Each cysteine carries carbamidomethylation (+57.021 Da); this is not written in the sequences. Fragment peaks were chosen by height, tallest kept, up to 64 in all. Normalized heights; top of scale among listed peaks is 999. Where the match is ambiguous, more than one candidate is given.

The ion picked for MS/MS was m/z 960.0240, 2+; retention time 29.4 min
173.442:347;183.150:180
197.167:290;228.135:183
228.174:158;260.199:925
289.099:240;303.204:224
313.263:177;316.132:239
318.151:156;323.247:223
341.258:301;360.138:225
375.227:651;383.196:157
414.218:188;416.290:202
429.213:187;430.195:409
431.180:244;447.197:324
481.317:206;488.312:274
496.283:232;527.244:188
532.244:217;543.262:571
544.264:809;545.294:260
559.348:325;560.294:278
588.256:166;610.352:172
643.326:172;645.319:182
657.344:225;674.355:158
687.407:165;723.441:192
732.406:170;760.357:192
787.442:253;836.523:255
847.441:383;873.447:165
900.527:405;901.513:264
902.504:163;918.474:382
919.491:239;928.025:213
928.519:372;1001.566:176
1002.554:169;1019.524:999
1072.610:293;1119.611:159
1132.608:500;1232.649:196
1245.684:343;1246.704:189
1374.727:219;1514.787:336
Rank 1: KVIGM[Oxidation]ELITACQAIDLK, confident
Mods: oxidation on M5
Calculated monoisotopic mass: 1918.0268 Da
Precursor error: +3.5 ppm
Backbone bonds with an ion: 13 of 16
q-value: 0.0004
Protein match: Histidine ammonia-lyase 1 (hutH1, Q8RFC2)
Residues: 441-457
Observed mass: 1918.033 Da
Fragment matches:
260.199,y2 +LK
375.227,y3 +D
488.312,y4 +I
559.348,y5 +A
687.407,y6 +Q
847.441,y7 +C
918.474,y8 +A
1019.524,y9 +T
1132.608,y10 +I
1245.684,y11 +L
1374.727,y12 +E
228.174,b2 +KV
341.258,b3 +I
674.355,b6 +GM[Oxidation]E
787.442,b7 +L
900.527,b8 +I
1001.566,b9 +T
1072.610,b10 +A
1232.649,b11 +C
1514.787,y14-CH4SO
323.247,b3-H2O
481.317,b5-CH4SO
723.441,b7-CH4SO
836.523,b8-CH4SO
313.263,a3
928.025,precursor-CH4SO 2+
289.099,int CQ
318.151,int IGM[Oxidation]
360.138,int ACQ
447.197,int IGM[Oxidation]E
928.519,precursor-CH4SO 2+ isotope

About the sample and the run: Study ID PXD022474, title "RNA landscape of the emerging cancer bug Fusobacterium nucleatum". Origin (species): Fusobacterium nucleatum subsp. nucleatum ATCC 23726. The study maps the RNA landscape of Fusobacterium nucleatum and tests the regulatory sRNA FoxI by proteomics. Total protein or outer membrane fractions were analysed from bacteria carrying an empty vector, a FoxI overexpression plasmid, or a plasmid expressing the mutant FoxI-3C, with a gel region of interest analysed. Sample conditions: strain: ATCC 23726. Proteins were proteolysed with trypsin. Instrument: Orbitrap Fusion, HCD.